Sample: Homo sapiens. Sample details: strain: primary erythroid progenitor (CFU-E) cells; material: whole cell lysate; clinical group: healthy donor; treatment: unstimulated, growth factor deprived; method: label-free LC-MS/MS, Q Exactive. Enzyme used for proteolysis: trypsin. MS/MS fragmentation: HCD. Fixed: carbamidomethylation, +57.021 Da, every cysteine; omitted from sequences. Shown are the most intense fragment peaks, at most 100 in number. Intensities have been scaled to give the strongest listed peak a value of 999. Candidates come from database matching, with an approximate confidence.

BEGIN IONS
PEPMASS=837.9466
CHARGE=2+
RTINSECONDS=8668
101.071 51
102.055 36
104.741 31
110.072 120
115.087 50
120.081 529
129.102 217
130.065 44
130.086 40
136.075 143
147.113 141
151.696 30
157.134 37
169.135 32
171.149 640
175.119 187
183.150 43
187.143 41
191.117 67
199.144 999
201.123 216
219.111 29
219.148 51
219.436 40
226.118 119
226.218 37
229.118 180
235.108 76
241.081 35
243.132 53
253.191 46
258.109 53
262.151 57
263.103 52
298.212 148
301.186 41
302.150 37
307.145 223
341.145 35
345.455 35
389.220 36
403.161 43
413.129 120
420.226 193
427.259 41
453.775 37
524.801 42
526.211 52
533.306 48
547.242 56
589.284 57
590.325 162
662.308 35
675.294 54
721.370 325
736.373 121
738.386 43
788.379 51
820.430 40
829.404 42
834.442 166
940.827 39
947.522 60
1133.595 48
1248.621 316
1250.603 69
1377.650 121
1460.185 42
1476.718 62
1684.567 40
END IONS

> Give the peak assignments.
imm E (102.055), y1-H2O (129.102), y1-NH3 (130.086), y1 (147.113), a2 (171.149), b2 (199.144), internal VE-CO (201.123), internal VE (229.118), internal EL (243.132), b3 (298.212), internal IMG (302.150), y2 (307.145), y3 (420.226), b4 (427.259), y4 (533.306), y5 (590.325), y6 (721.370), y7 (834.442), y8 (947.522), y10 (1133.595), y11 (1248.621), y12 (1377.650), y13 (1476.718)

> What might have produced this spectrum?
VVVEN(+0.98)GELIMGILCK
How sure: very high